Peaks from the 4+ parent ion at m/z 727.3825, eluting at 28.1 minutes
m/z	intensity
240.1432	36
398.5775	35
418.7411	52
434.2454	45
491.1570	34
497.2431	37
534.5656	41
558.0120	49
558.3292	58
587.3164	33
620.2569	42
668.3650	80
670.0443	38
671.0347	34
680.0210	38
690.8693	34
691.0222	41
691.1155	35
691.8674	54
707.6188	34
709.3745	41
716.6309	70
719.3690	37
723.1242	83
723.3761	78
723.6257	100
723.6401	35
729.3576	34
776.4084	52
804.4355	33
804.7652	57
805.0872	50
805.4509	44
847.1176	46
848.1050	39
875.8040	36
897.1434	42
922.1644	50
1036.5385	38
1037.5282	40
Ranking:
#1 [-17.0265]-QQKEATTEQQLRELFEKQKFKSAQ - 0.85
Mods: cyclisation to pyroglutamate on the N-terminus; Theoretical neutral mass: 2905.4934 Da; Error: +2.6 ppm; Intensity explained: 37%; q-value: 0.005; Protein: Betaine--homocysteine S-methyltransferase 1 (Bhmt, O35490); Location: 384-407; Organism: Mus musculus; Precursor neutral mass: 2905.501 Da; Stretches of unproven order: Q1-K3, A5-E8, Q9-K17, Q18-K19, F20-S22, A23-Q24
Identified fragments:
240.1432	36	n/a
398.5775	35	n/a
418.7411	52	y7^2
434.2454	45	internal-FKSA
491.1570	34	n/a
497.2431	37	b4
534.5656	41	n/a
558.0120	49	n/a
558.3292	58	n/a
587.3164	33	n/a
620.2569	42	n/a
668.3650	80	y11-18^2
670.0443	38	y16^3
671.0347	34	n/a
680.0210	38	n/a
690.8693	34	n/a
691.0222	41	b17^3
691.1155	35	n/a
691.8674	54	n/a
707.6188	34	n/a
709.3745	41	n/a
716.6309	70	n/a
719.3690	37	n/a
723.1242	83	precursor-17^4
723.3761	78	precursor-17^4 isotope
723.6257	100	precursor-17^4 2nd isotope
723.6401	35	n/a
729.3576	34	n/a
776.4084	52	b19^3
804.4355	33	n/a
804.7652	57	n/a
805.0872	50	n/a
805.4509	44	n/a
847.1176	46	y21^3
848.1050	39	n/a
875.8040	36	n/a
897.1434	42	b22^3
922.1644	50	n/a
1036.5385	38	n/a
1037.5282	40	n/a

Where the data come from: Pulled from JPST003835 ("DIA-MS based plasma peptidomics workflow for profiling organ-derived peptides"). Sample source (organism): Mus musculus. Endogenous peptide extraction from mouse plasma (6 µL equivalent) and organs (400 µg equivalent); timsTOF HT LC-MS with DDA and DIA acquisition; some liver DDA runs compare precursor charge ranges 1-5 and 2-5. Conditions of this sample: material: liver; extract: endogenous peptide extract. Data were acquired on peptides that had not been treated with a protease. Spectrometer: timsTOF HT.